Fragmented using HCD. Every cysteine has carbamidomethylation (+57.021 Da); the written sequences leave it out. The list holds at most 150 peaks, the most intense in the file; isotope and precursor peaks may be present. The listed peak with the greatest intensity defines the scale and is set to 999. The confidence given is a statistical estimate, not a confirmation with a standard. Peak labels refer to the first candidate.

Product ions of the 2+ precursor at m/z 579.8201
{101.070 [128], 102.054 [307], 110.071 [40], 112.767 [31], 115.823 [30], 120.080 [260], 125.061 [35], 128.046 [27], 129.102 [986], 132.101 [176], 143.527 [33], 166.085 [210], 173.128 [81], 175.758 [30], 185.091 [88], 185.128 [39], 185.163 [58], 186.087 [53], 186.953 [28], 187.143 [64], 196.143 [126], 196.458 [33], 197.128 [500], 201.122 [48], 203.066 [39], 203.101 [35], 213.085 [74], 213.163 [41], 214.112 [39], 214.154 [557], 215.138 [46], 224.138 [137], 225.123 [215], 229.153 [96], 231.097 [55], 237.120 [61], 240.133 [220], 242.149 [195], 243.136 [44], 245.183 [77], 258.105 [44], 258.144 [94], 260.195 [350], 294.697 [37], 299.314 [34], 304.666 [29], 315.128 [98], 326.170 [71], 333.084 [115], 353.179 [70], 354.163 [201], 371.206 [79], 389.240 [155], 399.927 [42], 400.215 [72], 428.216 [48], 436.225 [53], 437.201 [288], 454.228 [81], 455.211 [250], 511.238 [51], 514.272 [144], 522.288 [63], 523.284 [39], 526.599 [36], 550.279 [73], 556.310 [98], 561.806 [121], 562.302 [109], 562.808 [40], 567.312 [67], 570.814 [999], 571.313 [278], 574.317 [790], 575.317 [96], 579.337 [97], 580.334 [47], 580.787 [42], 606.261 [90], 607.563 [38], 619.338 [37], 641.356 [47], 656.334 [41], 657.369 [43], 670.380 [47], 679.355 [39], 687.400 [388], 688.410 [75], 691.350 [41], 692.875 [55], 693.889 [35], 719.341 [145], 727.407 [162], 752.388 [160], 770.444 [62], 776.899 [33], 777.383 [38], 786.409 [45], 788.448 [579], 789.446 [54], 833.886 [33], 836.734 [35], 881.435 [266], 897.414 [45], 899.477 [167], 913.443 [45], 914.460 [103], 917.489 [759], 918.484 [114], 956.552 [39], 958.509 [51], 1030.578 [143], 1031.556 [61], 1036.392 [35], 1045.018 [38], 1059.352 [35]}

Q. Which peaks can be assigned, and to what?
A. y1 +L 132.101; y2 +K 260.195; y3 +E 389.240; y5 +GQ 574.317; y6 +L 687.400; y7 +T 788.448; y8 +E 917.489; y9 +L 1030.578; b2 +QL 242.149; b9++ 514.272; y5-H2O 556.310; y6-NH3 670.380; y7-H2O 770.444; y8-H2O 899.477; b2-H2O 224.138; b2-NH3 225.123; b3-H2O 353.179; b3-NH3 354.163; b4-H2O 454.228; b4-NH3 455.211; b5-H2O 567.312; b7-H2O 752.388; b8-H2O 881.435; a1 101.070; a2 214.154; precursor-H2O++ 570.814; int(GQ) 186.087; int(TL-CO) 187.143; int(TL-H2O) 197.128; int(ET-CO) 203.101; int(ET-H2O) 213.085; int(TL) 215.138; int(ET) 231.097; int(EK-H2O) 240.133; int(QE) 258.105; int(EK) 258.144; int(GQE) 315.128; int(TLGQ) 400.215; E immonium 102.054; precursor-H2O++ M+1 571.313; y5 M+1 575.317; y6 M+1 688.410; y7 M+1 789.446; y8 M+1 918.484

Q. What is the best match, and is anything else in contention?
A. QLETLGQEKL
Conf.: very high

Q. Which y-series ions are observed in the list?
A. y1, y2, y3, y5, y6, y7, y8 and y9.

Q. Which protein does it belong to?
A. Keratin, type II cytoskeletal 8 (KRT8, P05787), residues 150 to 159.